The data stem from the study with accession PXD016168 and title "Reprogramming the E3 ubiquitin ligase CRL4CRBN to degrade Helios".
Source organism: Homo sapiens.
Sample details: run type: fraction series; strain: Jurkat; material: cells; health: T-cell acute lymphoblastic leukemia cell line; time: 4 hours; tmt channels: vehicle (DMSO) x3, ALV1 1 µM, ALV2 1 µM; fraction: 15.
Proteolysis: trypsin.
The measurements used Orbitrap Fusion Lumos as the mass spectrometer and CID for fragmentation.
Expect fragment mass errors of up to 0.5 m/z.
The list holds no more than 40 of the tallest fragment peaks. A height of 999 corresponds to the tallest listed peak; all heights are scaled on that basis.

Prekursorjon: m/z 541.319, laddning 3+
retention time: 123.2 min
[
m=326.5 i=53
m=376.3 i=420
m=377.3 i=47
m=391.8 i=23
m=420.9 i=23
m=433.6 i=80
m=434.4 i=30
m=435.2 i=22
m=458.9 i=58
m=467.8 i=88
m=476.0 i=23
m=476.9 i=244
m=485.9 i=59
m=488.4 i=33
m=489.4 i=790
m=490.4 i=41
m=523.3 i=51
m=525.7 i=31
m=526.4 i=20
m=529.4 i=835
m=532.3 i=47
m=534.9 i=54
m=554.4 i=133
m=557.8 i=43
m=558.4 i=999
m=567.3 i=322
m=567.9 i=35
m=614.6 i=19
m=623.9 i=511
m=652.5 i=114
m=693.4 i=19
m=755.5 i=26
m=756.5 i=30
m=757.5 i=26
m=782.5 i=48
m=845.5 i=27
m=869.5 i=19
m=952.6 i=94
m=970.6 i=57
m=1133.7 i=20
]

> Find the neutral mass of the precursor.
1620.935 Da; that is (m/z − 1.00728) times 3.

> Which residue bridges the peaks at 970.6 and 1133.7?
The gap equals 163.1 and corresponds to tyrosine (Y), which has a residue mass of 163.1.

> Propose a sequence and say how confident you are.
1. (+229.16)-PAGVPMSTYLK(+229.16): 99%

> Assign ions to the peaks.
376.3 y1, 391.8 b6(2+), 420.9 y5(2+), 476.9 b8-H2O(2+), 485.9 b8(2+), 489.4 y2, 490.4 y2 13C, 534.9 y7(2+), 554.4 b4, 558.4 b9-H2O(2+), 567.3 b9(2+), 623.9 b10(2+), 652.5 y3, 782.5 b6, 869.5 b7, 952.6 b8-H2O, 970.6 b8, 1133.7 b9

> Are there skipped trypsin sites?
Missed sites: 0.

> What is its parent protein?
Ubiquinol-cytochrome c reductase complex assembly factor 6 (UQCC6, Q69YU5), residues 2 to 12.

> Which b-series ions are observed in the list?
b4, b6, b7, b8, b9 and b10.